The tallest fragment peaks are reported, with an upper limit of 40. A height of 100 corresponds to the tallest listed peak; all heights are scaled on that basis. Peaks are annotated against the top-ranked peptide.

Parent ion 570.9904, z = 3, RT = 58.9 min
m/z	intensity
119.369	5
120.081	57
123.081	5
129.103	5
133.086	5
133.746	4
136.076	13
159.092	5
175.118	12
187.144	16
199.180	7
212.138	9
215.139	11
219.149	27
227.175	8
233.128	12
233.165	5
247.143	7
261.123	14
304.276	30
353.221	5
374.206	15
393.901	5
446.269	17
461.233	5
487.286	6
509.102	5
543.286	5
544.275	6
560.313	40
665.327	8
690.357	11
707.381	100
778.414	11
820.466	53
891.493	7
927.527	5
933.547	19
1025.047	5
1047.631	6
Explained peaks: 707.38 is y6, 120.08 is imm F, 820.47 is y7, 560.31 is y5, 219.15 is a2, 933.55 is y8, 446.27 is y4, 374.21 is int PYL, 261.12 is int PY, 136.08 is imm Y, 233.13 is int PY-CO, 175.12 is y1, 778.41 is b7, 690.36 is y6-NH3, 227.18 is int LL, 665.33 is b6, 199.18 is int LL-CO, 891.49 is b8, 247.14 is b2, 487.29 is int PYLL, 543.29 is y5-NH3
Putative peptide: FVASPYLLLFNSLAR
Match probability: 0.99
Other candidates: -
Modifications: none
Error: -0.6 ppm
Bonds covered: 8 of 14
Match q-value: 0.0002
From protein: Histidine acid phosphatase superfamily protein (TGGT1_308950, S7W0Z6)
Location: 405-419
Species: Toxoplasma gondii
Precursor neutral mass: 1709.949 Da

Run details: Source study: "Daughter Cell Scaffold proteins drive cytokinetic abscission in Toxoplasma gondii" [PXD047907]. Origin (species): Toxoplasma gondii GT1. Tachyzoite lysates immunoprecipitated with anti-HA (Protein A beads); inputs urea/trypsin digested, IPs digested with iST kit (Trypsin/LysC); nanoLC C18 90 min gradient on Q Exactive HF, DDA top20 HCD. The sample: material: tachyzoites. The peptides result from digestion with trypsin.